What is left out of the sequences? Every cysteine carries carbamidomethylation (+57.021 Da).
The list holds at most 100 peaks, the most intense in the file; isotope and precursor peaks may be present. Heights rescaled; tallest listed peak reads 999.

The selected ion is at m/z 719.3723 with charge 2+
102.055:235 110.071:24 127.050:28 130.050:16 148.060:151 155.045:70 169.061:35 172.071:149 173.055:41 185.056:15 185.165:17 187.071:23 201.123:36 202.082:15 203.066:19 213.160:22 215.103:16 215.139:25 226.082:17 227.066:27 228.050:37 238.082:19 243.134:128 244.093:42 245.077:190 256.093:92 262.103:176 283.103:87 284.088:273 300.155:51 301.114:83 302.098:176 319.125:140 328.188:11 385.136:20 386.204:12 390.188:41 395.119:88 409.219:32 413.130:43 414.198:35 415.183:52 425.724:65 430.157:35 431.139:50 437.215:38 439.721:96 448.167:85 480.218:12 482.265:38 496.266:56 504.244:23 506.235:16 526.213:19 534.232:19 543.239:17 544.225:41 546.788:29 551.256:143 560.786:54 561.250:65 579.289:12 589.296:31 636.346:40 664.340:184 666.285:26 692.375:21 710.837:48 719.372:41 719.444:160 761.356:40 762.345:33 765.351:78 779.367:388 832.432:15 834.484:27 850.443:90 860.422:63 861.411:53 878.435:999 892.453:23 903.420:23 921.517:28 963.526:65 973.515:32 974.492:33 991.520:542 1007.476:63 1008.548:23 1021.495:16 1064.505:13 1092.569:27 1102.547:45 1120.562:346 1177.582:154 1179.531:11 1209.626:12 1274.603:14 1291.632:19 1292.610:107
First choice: EVSNSSGSIIFAAR (prob. 0.90)
PTMs: none
Chemical formula: C61H100N18O22
Precursor mass error: +2.8 ppm
Matched intensity: 13%
Bonds covered: 4 of 13
Measured neutral mass: 1436.730 Da
Order not fixed by the main ion series: E1-V2, S3-N4, G7-R14
Identified fragments:
a1: 102.055
a2: 201.123
y10-NH3++: 496.266
precursor++: 719.372
y8: 834.484
y9: 921.517
y10-NH3: 991.520
y10: 1008.548
y12: 1209.626

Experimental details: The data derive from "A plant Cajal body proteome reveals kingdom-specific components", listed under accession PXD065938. The sample derives from Nicotiana benthamiana. Conditions of this sample: material: leaf nuclear fractions and isolated Cajal bodies; extract: fluorescence-activated sorted nuclei and particles, crosslink reversed; method: label-free, Orbitrap Exploris 480, top20 HCD; pooled peak list. Enzyme: trypsin. Fragment peaks have been charge-reduced to 1+ wherever their charge could be determined.